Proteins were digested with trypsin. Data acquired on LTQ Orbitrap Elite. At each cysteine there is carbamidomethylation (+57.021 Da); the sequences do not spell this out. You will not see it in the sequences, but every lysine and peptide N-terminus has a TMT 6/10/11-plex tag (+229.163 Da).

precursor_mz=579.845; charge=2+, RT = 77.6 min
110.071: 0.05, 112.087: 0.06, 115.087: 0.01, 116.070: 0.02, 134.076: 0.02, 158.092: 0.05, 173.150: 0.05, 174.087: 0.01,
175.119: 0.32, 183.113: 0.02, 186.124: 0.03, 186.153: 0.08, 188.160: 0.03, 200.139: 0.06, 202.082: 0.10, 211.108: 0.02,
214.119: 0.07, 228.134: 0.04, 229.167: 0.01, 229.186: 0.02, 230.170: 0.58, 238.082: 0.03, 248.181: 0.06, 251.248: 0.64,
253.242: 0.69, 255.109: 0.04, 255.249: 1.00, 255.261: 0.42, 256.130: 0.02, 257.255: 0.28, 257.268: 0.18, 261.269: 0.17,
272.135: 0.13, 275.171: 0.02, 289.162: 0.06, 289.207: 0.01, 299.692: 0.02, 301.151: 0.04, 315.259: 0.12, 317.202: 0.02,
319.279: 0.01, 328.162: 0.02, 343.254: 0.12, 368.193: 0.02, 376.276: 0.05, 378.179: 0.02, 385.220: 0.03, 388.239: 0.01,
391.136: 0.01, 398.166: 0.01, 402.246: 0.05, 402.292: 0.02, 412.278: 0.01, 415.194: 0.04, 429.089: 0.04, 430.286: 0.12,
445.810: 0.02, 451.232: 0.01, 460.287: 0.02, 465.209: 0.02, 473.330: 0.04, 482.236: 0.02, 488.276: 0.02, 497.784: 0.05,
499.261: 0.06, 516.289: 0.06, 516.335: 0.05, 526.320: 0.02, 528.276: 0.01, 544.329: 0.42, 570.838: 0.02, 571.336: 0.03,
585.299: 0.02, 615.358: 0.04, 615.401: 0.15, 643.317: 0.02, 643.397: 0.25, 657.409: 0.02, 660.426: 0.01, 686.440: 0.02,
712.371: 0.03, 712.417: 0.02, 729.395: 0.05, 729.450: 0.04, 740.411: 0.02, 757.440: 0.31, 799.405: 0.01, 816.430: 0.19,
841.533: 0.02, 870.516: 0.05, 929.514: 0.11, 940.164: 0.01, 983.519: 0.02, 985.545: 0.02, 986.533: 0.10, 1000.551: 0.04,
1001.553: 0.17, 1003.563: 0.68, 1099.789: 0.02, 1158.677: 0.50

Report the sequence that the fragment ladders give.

With a charge of 2+, the precursor at m/z 579.845 amounts to 1157.675 Da as a neutral molecule.

y ions in order from the C-terminus, measured from water plus a proton (19.018):
y1 175.119: +156.101 = R
y2 289.162: +114.043 = N
y3 402.246: +113.084 = L/I
y4 516.289: +114.043 = N
y5 615.358: +99.069 = V
y6 729.395: +114.037 = N
y7 816.430: +87.035 = S
Whole peptide (MH+) minus the last y ion: 342.25 = L/I with the terminal +229.16

In the b series, reading runs from the N-terminus and begins at a proton (1.007):
b1 343.254: +342.247 = L/I with the terminal +229.16
b2 430.286: +87.032 = S
b3 544.329: +114.043 = N
b4 643.397: +99.068 = V
b5 757.440: +114.043 = N
b6 870.516: +113.076 = L/I
Spacing between the final b ion and MH+ minus water: 270.16 = a gap, perhaps N + R

The peptide LSNVNLNR is the match, with a theoretical mass of 1157.672 Da. The steps do not tell L from I, so the letters chosen there are not shown by the ladders.

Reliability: firm
Peak assignments: intact tag (230.170), precursor (1158.677), b3 (544.329), y1 (175.119), b5 (757.440), b4 (643.397), y7 (816.430), a4 (615.401), y2-NH3 (272.135), b1 (343.254), b2 (430.286), a1 (315.259), y4-NH3 (499.261), y2 (289.162), immonium R-NH3 (112.087), y4 (516.289), y1-NH3 (158.092), y6 (729.395), b6 (870.516), a3 (516.335), y3 (402.246), a5 (729.450), y5 (615.358), internal-SNV (301.151), internal-SNVN (415.194), y6-NH3 (712.371), y3-NH3 (385.220), b3-H2O (526.320), a2 (402.292), b5-NH3 (740.411), internal-NVN (328.162), precursor-H2O 2+ (570.838), b2-H2O (412.278), y7-NH3 (799.405)